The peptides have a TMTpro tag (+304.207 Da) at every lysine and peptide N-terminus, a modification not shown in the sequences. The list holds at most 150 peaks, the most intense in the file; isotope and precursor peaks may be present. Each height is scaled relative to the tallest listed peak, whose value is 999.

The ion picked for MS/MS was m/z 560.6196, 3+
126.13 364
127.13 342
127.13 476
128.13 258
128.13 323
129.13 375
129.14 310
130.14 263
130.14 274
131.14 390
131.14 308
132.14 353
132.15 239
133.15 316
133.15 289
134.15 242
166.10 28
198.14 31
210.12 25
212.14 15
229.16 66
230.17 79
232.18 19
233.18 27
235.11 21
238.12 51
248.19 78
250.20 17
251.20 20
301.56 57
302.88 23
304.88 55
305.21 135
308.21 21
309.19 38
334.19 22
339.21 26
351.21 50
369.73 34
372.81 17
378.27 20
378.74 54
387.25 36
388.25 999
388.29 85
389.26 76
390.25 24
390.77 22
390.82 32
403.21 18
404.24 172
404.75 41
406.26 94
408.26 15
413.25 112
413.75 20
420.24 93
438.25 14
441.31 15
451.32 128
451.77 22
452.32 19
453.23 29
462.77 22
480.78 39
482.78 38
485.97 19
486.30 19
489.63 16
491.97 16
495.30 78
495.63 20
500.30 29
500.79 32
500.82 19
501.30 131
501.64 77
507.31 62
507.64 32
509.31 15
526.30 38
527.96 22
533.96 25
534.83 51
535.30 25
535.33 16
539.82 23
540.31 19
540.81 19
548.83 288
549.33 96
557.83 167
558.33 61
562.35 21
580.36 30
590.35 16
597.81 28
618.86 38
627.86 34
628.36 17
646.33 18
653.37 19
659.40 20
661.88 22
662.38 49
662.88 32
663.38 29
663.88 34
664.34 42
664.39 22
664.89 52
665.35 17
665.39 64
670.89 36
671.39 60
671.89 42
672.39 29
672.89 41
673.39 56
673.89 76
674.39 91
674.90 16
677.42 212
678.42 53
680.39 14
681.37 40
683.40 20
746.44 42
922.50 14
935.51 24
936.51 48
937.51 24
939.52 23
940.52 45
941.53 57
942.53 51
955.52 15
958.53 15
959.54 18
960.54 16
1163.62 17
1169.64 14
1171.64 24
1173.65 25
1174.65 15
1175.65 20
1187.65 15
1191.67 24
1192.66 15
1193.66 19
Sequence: T[Phospho]PPRS[Phospho]PEK
Match probability: 0.99
Also possible: none found
Intensity explained: 54%; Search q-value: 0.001; Source protein: Potassium voltage-gated channel subfamily B member 1 (Kcnb1, Q03717); Organism: Mus musculus; Measured neutral mass: 1678.837 Da
Ion assignments: 451.32 y1; 580.36 y2; 677.42 y3; 339.21 y3^2; 597.81 y7^2; 562.35 y2-H2O; 659.40 y3-H2O; 746.44 y4-H3PO4; 451.77 y5-H3PO4^2; 500.30 y6-H3PO4^2; 548.83 y7-H3PO4^2; 369.73 b4-H3PO4^2; 453.23 b5-H3PO4^2; 527.96 parent-H3PO4^3; 305.21 whole tag; 126.13 tag reporter; 127.13 tag reporter; 127.13 tag reporter; 128.13 tag reporter; 128.13 tag reporter; 129.13 tag reporter; 129.14 tag reporter; 130.14 tag reporter; 130.14 tag reporter; 131.14 tag reporter; 131.14 tag reporter; 132.14 tag reporter; 132.15 tag reporter; 133.15 tag reporter; 133.15 tag reporter; 134.15 tag reporter; 452.32 y1 isotope; 549.33 y7-H3PO4^2 isotope; 678.42 y3 isotope

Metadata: This sample is of Mus musculus origin. Conditions of this sample: material: brain. Proteins were cut into peptides with trypsin. MS2 spectra: HCD, acquired on Q Exactive HF.